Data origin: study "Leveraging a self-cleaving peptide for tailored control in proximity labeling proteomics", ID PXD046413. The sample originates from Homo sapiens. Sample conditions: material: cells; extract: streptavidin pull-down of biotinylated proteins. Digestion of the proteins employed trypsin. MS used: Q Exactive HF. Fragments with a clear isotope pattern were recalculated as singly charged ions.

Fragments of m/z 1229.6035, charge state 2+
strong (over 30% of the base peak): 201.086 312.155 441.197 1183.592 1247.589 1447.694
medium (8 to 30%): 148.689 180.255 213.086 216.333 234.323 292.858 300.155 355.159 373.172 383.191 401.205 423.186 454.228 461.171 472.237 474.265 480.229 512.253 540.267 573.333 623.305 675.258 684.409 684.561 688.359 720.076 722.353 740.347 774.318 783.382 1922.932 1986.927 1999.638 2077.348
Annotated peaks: y4 474.27, y5 +V 573.33, y6 +D 688.36, y11 1247.59, y13 +SL 1447.69, b2 +AE 201.09, b3 +V 300.16, b4 +T 401.21, b5 +A 472.24, b8 +PDV 783.38, y11-CH4SO 1183.59, b4-H2O 383.19, b5-H2O 454.23, internal PD 213.09, internal PDV 312.16, internal PDVE 441.20, internal PSM[Oxidation]E 461.17, internal PDVEV 540.27, internal PSM[Oxidation]EVD 675.26
First choice: AEVTAPDVEVSLPSM[Oxidation]EVDVQAQK
Confidence: 90%
Alternatives: none found
Monoisotopic mass: 2457.1945 Da; Bond coverage: 10 of 22; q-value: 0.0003; Taxon: Homo sapiens; Residues the ladder does not order: A1-E2, P6-V8, E9-V10, S11-L12, P13-V17, Q20-K23